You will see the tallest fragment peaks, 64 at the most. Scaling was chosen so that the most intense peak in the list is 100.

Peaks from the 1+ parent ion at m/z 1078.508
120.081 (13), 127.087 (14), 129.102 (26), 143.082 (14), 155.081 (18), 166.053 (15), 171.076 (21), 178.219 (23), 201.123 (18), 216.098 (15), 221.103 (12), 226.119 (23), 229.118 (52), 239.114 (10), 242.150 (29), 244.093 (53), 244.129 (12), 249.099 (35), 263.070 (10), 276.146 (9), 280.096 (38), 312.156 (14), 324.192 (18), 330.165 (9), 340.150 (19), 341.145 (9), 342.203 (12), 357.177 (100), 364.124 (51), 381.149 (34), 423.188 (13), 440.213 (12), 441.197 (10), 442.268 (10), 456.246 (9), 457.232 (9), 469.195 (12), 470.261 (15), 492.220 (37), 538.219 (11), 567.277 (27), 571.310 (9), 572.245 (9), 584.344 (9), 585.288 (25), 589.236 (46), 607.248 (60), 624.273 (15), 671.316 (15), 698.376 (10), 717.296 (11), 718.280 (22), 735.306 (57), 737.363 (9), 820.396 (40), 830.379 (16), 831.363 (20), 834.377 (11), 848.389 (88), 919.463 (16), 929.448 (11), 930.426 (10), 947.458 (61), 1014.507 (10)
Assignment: EVIQDLTNM(ox) (very strong, 99%)
Modified residues: oxidation on M9
Calculated monoisotopic mass: 1077.5012 Da
Matched intensity: 17%
Species: Homo sapiens
Precursor neutral mass: 1077.501 Da
Matched peaks: 166.053 y1 +M(ox), 280.096 y2 +N, 229.118 b2 +EV, 342.203 b3 +I, 470.261 b4 +Q, 585.288 b5 +D, 698.376 b6 +L, 216.098 y2-CH4SO, 567.277 b5-H2O, 201.123 a2, 442.268 a4, 1014.507 precursor-CH4SO

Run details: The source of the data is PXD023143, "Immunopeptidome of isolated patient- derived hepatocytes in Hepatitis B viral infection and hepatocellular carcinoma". The sample derives from Homo sapiens. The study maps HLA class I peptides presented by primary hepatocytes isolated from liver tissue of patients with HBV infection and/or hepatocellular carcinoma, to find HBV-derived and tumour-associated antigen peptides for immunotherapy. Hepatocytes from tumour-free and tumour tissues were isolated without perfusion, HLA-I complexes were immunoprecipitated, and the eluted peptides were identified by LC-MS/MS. The sample: extract: HLA-I bound peptides (immunoprecipitation). No protease was added before measurement. How were the spectra acquired? On Orbitrap Fusion Lumos, using HCD.